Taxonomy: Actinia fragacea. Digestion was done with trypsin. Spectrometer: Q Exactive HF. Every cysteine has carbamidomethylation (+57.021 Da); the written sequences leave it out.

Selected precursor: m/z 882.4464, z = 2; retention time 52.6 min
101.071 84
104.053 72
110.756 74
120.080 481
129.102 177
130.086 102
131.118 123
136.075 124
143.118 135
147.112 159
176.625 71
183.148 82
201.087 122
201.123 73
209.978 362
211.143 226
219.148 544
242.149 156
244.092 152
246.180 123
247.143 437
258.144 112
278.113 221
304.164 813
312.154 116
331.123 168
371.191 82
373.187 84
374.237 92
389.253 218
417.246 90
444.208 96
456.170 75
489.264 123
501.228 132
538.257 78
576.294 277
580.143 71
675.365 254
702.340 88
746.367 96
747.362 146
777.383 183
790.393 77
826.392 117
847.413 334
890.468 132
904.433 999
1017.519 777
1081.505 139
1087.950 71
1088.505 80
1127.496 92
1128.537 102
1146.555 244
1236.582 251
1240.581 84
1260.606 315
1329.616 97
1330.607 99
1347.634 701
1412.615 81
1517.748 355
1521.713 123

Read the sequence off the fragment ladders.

The precursor sits at m/z 882.4464 with charge 2+, so the neutral mass is 1762.878 Da.

For the y series, read from the C-terminus and start from water plus a proton (19.018):
y1 147.112: +128.094 = K
y2 246.180: +99.068 = V
y3 374.237: +128.057 = Q
y4 489.264: +115.027 = D
y5 576.294: +87.030 = S
y6 675.365: +99.071 = V
y7 790.393: +115.028 = D
y8 847.413: +57.020 = G
y9 904.433: +57.020 = G
y10 1017.519: +113.086 = L/I
y11 1146.555: +129.036 = E
y12 1260.606: +114.051 = N
y13 1347.634: +87.028 = S
y15 1517.748: +170.114 = a gap that may be A + V, or G + L/I (this step gives no order)
Gap from the last y ion to MH+: 246.14 = a gap that may be F + V (this step gives no order)

From the N-terminus, the b series, with one proton (1.007) as its origin:
b2 247.143: +246.136 = a gap that may be F + V (this step gives no order)
b3 304.164: +57.021 = G
b4 417.246: +113.082 = L/I
b ion 747.362: +330.116 = an unread stretch

So far the sequence reads <gap 246.136>GLSNELGGDVSDQVK, with masses in place of the unread parts. Leu and Ile weigh the same, so both are written L.

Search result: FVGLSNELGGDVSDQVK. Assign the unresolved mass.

246.136 Da is FV, whose residues add up to 246.137.
Calculated mass 1762.874 Da; observed 1762.878 Da.

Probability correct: 0.99
Ion assignments:
y1 147.112
y2 246.180
y3 374.237
y4 489.264
y5 576.294
y6 675.365
y7 790.393
y8 847.413
y9 904.433
y10 1017.519
y11 1146.555
y12 1260.606
y13 1347.634
y15 1517.748
b2 247.143
b3 304.164
b4 417.246
b7 747.362
y1-H2O 129.102
y1-NH3 130.086
y9-NH3++ 444.208
y11-H2O 1128.537
y13-H2O 1329.616
y13-NH3 1330.607
a2 219.148
a4 389.253
internal-LS 201.123
internal-NE 244.092
internal-GLS 258.144
internal-SNE 331.123
immonium Q 101.071
immonium F 120.080